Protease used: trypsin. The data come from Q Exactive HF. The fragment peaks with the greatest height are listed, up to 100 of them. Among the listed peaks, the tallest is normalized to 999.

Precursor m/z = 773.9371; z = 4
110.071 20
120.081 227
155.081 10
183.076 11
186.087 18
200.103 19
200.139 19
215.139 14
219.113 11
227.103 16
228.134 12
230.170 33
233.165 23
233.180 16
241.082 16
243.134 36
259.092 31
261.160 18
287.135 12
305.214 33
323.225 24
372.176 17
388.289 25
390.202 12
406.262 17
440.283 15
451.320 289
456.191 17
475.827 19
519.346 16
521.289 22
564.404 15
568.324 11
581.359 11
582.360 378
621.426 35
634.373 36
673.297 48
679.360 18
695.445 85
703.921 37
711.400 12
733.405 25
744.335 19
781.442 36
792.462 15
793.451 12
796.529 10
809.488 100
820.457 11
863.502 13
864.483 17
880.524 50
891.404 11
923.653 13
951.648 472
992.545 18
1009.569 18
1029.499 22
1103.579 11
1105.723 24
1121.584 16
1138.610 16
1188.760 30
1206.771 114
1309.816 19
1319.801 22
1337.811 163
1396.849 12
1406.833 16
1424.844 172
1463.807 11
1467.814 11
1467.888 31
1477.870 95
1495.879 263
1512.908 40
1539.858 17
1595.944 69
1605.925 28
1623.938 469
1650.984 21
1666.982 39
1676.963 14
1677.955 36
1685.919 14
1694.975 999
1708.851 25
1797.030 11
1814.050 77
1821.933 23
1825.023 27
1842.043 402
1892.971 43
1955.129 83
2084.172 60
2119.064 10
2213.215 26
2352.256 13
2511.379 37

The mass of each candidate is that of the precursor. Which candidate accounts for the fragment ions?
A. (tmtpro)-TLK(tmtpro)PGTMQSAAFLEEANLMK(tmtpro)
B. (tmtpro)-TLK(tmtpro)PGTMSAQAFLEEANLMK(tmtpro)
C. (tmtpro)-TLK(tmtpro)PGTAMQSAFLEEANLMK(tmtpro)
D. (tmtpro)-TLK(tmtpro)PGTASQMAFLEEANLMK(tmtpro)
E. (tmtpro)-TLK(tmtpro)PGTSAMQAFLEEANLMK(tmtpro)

The answer is B.

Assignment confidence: very strong, 99%
What each peak is: immonium F = 120.08; int(PG) = 155.08; int(AN) = 186.09; int(AQ) = 200.10; int(NL-CO) = 200.14; int(LE-CO) = 215.14; int(AF) = 219.11; int(NL) = 228.13; int(FL-CO) = 233.17; int(EE-H2O) = 241.08; int(LE) = 243.13; int(EE) = 259.09; int(FL) = 261.16; int(SAQ) = 287.14; tag ion = 305.21; int(LEE) = 372.18; int(FLE) = 390.20; b1 = 406.26; y1 = 451.32; b2 = 519.35; y2 = 582.36; y3 = 695.45; b8-H2O²⁺ = 703.92; y4-NH3 = 792.46; y4 = 809.49; y5-NH3 = 863.50; y5 = 880.52; a3 = 923.65; b3 = 951.65; y6-NH3 = 992.55; y6 = 1009.57; b5 = 1105.72; y7-NH3 = 1121.58; y7 = 1138.61; b6-H2O = 1188.76; b6 = 1206.77; a7 = 1309.82; b7-H2O = 1319.80; b7 = 1337.81; a8 = 1396.85; b8-H2O = 1406.83; b8 = 1424.84; a9 = 1467.89; b9-H2O = 1477.87; b9 = 1495.88; a10 = 1595.94; b10-H2O = 1605.93; b10 = 1623.94; a11 = 1666.98; b11-H2O = 1676.96; b11-NH3 = 1677.96; b11 = 1694.98; a12 = 1814.05; b12-NH3 = 1825.02; b12 = 1842.04; b13 = 1955.13; b14 = 2084.17; b15 = 2213.22; b18 = 2511.38